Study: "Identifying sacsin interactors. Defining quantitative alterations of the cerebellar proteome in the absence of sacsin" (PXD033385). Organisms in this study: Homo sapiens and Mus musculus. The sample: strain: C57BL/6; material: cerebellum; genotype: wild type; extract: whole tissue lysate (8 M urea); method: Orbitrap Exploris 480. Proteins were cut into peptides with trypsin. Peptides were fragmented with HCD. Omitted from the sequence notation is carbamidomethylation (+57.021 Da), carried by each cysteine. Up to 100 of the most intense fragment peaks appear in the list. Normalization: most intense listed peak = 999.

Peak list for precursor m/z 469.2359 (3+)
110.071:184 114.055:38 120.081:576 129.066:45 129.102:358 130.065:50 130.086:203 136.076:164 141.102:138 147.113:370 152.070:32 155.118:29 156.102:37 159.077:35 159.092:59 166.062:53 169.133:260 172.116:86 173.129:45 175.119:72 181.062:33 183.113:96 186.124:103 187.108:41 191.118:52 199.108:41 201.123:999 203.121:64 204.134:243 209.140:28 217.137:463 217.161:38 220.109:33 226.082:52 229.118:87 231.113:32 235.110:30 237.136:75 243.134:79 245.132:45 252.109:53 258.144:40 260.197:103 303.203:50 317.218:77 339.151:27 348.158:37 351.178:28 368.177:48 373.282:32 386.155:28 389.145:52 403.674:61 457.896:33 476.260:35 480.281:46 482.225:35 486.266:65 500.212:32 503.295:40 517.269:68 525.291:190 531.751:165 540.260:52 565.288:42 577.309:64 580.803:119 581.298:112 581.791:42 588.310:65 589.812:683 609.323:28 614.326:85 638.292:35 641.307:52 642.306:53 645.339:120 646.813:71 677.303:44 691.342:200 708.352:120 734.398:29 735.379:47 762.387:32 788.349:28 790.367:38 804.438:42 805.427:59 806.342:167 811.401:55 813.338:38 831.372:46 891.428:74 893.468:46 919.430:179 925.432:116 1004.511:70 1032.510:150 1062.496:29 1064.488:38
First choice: LMVHNW(ox)EYLGK (strong)
Precursor mass error: -0.1 ppm
Matched intensity: 29%
Bonds covered: 10 of 10
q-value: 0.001
Order not shown by the fragments: none
Fragment matches: 110.071 (H immonium), 129.102 (y1-H2O+), 130.086 (y1-NH3+), 136.076 (Y immonium), 147.113 (y1+), 159.092 (W immonium), 186.124 (y2-H2O+), 187.108 (y2-NH3+), 204.134 (y2+), 217.137 (a2+), 245.132 (b2+), 317.218 (y3+), 351.178 (VHN internal), 368.177 (MVH internal), 480.281 (y4+), 531.751 (y8++), 609.323 (y5+), 638.292 (y10-NH3++), 646.813 (y10++), 811.401 (y6+), 925.432 (y7+), 1062.496 (y8+)